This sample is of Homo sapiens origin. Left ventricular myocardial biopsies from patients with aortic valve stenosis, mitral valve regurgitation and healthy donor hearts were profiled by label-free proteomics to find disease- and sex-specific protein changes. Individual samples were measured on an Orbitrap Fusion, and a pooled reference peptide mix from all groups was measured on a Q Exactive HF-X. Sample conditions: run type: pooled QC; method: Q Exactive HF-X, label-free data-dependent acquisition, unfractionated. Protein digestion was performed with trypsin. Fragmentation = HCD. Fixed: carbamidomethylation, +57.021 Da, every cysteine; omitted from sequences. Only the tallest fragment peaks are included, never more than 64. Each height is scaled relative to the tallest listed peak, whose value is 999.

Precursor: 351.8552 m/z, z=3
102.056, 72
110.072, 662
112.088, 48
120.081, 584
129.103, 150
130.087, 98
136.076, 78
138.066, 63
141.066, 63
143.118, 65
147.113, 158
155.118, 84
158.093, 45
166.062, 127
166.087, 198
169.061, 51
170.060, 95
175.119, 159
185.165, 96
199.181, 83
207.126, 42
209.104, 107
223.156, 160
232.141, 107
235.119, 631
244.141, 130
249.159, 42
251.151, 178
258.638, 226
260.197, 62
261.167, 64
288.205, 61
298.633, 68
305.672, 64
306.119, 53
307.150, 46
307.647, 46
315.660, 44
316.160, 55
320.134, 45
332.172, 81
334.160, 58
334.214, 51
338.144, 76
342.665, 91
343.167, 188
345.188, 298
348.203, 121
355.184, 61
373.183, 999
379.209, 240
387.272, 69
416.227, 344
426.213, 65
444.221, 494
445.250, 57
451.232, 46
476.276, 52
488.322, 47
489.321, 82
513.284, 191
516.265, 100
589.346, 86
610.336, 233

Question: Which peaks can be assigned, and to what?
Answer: y1 = 166.087, y3 = 416.227, y4 = 513.284, y5 = 610.336, y5(2+) = 305.672, b2 = 244.141, b3 = 373.183, b4 = 444.221, b4-H2O = 426.213, a3 = 345.188, int. PH-CO = 207.126, int. HI-CO = 223.156, int. PH = 235.119, int. HI = 251.151, int. PPH = 332.172, int. PHI = 348.203, imm(E) = 102.056, imm(H) = 110.072, imm(R-NH3) = 112.088, imm(F) = 120.081

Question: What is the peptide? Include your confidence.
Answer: RSEAPPHIF [99%]

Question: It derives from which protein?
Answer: Myosin-6 (MYH6, P13533), residues 147 to 155; number of other genes with the same peptide: 2.

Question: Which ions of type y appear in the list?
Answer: y1, y3, y4 and y5.

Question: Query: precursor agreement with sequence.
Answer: Error in ppm: +3.3 (calculated m/z 351.8541).

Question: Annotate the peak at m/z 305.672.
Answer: At m/z 305.672: y5(2+), corresponding to the last 5 residues (PPHIF), charge 2+.